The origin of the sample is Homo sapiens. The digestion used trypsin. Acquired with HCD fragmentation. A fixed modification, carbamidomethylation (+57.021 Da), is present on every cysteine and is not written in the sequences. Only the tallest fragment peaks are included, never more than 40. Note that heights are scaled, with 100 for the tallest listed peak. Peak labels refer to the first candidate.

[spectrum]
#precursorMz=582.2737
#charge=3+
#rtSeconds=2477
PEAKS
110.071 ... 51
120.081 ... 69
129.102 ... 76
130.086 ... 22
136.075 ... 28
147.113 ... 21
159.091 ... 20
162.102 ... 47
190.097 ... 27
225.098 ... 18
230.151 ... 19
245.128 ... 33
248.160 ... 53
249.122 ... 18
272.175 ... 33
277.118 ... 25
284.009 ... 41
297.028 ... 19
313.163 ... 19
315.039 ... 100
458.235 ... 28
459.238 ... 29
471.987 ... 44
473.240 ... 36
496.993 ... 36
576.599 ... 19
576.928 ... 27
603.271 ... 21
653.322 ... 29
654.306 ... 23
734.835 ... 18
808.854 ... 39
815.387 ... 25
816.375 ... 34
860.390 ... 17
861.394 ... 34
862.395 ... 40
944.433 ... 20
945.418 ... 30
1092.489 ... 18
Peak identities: imm. H (110.071) | imm. F (120.081) | y1-H2O (129.102) | y1-NH3 (130.086) | imm. Y (136.075) | y1 (147.113) | y2-H2O (230.151) | y2 (248.160) | parent-NH3³⁺ (576.599) | b9²⁺ (603.271) | b5 (653.322) | y12²⁺ (808.854) | y6 (816.375) | y7 (945.418) | y8 (1092.489)
Peptide candidates:
- KMQQHFEFEYQ(deam)TK: 0.90
Calculated monoisotopic mass: 1743.7927 Da
Precursor error: +3.8 ppm
Intensity explained: 41%
Backbone bonds with an ion: 7 of 12
Taxon: Homo sapiens
Observed mass: 1743.799 Da
Order not shown by the fragments: M2-H5, F8-E9, Y10-Q11